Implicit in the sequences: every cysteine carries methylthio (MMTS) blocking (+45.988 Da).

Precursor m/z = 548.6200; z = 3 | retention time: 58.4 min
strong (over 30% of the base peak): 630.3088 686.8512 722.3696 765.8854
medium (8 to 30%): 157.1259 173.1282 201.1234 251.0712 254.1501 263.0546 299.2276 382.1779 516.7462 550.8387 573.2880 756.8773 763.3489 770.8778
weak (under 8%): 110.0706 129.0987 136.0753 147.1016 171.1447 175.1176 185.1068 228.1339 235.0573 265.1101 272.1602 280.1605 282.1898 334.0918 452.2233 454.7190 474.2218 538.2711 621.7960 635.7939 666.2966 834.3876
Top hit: LSAINLENNETNRR, probability 99%
Modified residues: none; Chemical formula: C66H114N24O25; Calculated mass: 1642.8387 Da; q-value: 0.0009
Marked peaks:
765.89	y(13)^2
722.37	y(12)^2
630.31	y(10)^2
686.85	y(11)^2
254.15	b(3)-H2O
173.13	a(2)
573.29	y(9)^2
201.12	b(2)
516.75	y(8)^2
756.88	y(13)-H2O^2
452.22	y(7)^2
621.80	y(10)-NH3^2
272.16	b(3)
175.12	y(1)
228.13	internal IN

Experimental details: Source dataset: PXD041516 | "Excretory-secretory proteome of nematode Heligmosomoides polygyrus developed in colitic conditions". Source species: Heligmosomoides polygyrus bakeri. Conditions of this sample: material: excretory-secretory products; time: L4 stage (6 days post infection). Digestion of the proteins employed trypsin. Analysis was carried out on LTQ Orbitrap Elite.